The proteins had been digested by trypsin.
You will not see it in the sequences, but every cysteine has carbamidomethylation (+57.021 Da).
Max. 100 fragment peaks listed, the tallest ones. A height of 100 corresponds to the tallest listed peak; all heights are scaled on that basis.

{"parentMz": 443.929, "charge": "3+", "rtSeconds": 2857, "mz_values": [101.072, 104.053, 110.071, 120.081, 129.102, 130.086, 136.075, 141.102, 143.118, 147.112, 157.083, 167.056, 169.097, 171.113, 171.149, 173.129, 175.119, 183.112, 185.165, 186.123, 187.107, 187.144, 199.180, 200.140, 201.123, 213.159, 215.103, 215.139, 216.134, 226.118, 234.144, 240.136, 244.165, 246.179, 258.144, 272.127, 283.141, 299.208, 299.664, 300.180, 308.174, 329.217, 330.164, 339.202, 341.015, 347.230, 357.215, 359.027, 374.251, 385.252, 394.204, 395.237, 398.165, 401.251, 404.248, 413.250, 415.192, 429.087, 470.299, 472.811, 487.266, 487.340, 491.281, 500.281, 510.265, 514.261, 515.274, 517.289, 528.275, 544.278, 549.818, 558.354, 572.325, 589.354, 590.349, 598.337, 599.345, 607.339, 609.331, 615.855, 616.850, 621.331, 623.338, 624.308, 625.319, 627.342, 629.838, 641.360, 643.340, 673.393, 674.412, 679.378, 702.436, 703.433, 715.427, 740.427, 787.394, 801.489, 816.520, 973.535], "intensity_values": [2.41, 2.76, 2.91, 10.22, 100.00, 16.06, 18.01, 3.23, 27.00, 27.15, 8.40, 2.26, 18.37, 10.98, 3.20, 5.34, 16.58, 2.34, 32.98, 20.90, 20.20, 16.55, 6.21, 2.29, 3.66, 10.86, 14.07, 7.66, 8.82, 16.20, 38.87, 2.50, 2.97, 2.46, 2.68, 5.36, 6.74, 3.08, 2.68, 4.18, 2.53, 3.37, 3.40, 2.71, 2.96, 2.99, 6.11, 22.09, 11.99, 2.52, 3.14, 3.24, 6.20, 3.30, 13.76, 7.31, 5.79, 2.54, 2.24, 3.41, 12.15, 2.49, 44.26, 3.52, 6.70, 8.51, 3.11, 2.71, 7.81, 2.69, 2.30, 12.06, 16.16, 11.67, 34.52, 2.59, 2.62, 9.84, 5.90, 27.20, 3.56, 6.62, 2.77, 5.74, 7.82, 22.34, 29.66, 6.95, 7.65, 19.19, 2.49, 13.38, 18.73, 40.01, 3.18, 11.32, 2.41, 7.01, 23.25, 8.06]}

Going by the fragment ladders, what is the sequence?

The precursor's neutral mass is 1328.765 Da, given m/z 443.929 and charge 3+.

y series from the C-terminal end, starting value H2O + H+ (19.018):
y1 147.112: +128.094 = K
y2 234.144: +87.032 = S
y3 347.230: +113.086 = L/I
y4 404.248: +57.018 = G
y5 491.281: +87.033 = S
y6 590.349: +99.068 = V
y7 703.433: +113.084 = L/I
y8 816.520: +113.087 = L/I
Step from the last y ion to MH+: 513.25 = unidentified residues

b ladder, starting at 1.007 for a proton, read from the N-terminus:
b2 215.103: +214.096 = a mass that would fit D + V
b3 272.127: +57.024 = G
b5 514.261: +242.134 = a mass that would fit E + L/I, or K + N
b6 627.342: +113.081 = L/I
b7 740.427: +113.085 = L/I

Putting the steps together: [214.096]G[242.134]LLVSGLSK. This is not a full sequence. Mass does not tell L from I, so L stands for either.

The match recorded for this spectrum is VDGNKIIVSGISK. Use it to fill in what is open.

214.096 Da is VD, whose residues add up to 214.095.
242.134 Da is NK, whose residues add up to 242.138.
Whole peptide: calculated 1328.766 Da, measured 1328.765.

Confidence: 99%
Explained peaks: {"129.102": "y1-H2O", "491.281": "y5", "703.433": "y7", "234.144": "y2", "590.349": "y6", "615.855": "y12^2", "147.112": "y1", "816.520": "y8", "627.342": "b6", "187.107": "a2", "130.086": "y1-NH3", "215.103": "b2", "404.248": "y4", "740.427": "b7", "607.339": "y12-NH3^2", "216.134": "y2-H2O", "514.261": "b5", "413.250": "internal GNKI", "357.215": "internal IVSG", "609.331": "b6-H2O", "415.192": "internal DGNK", "272.127": "b3", "472.811": "y9^2", "329.217": "y3-H2O", "347.230": "y3", "258.144": "internal SGI", "599.345": "a6", "240.136": "internal SGI-H2O"}